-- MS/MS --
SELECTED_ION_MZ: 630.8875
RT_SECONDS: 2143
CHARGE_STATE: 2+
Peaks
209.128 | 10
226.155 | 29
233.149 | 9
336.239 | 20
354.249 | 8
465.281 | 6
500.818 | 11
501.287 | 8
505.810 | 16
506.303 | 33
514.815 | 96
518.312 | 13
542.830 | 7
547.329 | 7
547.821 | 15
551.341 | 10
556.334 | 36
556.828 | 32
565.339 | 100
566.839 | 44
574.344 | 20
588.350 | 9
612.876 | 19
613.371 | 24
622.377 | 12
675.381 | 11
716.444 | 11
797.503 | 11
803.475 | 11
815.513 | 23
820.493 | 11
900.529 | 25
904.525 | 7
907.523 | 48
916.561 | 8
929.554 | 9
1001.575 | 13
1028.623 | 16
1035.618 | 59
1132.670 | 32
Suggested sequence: KPKSFKVNVTL
Assignment confidence: near certain, 99%
Formula: C59H101N15O15; Precursor error: +0.2 ppm; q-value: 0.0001; Protein match: Cytochrome P450 1B1 (CYP1B1, Q16678); Organism: Homo sapiens; Order taken from the database: none
Ions assigned:
mz,ion
233.149,y(2)
820.493,y(7)
907.523,y(8)
1035.618,y(9)
518.312,y(9)++
1132.670,y(10)
566.839,y(10)++
226.155,b(2)
354.249,b(3)
588.350,b(5)
716.444,b(6)
815.513,b(7)
929.554,b(8)
465.281,b(8)++
1028.623,b(9)
514.815,b(9)++
565.339,b(10)++
209.128,b(2)-NH3
336.239,b(3)-H2O
797.503,b(7)-H2O
505.810,b(9)-H2O++
506.303,b(9)-NH3++
556.334,b(10)-H2O++
556.828,b(10)-NH3++
622.377,precursor-NH3++

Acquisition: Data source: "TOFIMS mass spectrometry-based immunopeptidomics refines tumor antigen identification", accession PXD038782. Species of origin: Homo sapiens. No enzymatic digestion preceded the measurement of these peptides. The spectra were recorded with CID fragmentation.